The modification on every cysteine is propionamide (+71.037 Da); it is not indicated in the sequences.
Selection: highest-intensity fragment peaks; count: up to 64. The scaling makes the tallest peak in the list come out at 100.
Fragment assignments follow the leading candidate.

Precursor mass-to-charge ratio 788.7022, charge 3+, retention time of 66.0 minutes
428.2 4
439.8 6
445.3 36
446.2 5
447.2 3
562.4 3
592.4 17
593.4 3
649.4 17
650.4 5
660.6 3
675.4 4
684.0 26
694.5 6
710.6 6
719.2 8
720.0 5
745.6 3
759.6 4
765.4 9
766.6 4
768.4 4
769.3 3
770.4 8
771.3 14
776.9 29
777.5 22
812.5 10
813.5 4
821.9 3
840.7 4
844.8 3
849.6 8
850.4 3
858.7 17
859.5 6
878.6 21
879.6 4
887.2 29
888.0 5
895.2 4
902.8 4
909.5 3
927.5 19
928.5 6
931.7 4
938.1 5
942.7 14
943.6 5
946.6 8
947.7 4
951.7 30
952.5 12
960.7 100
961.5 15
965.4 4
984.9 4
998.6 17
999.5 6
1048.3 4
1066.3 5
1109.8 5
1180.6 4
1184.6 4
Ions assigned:
445.3 → y4
446.2 → y4 isotope
592.4 → y5
593.4 → y5 isotope
649.4 → y6
650.4 → y6 isotope
684.0 → b12++
694.5 → b6
719.2 → b13++
765.4 → b7
766.6 → b7 isotope
776.9 → b14++
812.5 → y7
813.5 → y7 isotope
858.7 → b15++
878.6 → b8
879.6 → b8 isotope
887.2 → b16++
927.5 → y8
928.5 → y8 isotope
951.7 → b17-H2O++
960.7 → b17++
998.6 → y9
999.5 → y9 isotope
1180.6 → b11
1184.6 → y10
Top hit: HDEALQALSTNWADYGFPNSK [very high, 99%]
Modified residues: none | Explained intensity: 66% | Cleavages seen: 10 of 20 | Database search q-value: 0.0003 | Precursor neutral mass: 2363.085 Da | Order not fixed by the main ion series: H1-Q6, S9-N11, P18-K21

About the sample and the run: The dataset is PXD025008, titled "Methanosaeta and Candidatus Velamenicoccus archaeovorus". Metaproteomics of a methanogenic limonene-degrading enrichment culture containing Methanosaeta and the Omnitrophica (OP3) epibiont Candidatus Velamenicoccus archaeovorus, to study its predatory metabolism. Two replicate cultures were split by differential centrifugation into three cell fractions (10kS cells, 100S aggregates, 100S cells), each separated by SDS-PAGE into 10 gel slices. Digestion: trypsin. Fragmentation by CID; spectra measured on LTQ Orbitrap Velos. Fragment masses are of low resolution, good to about 0.5 m/z.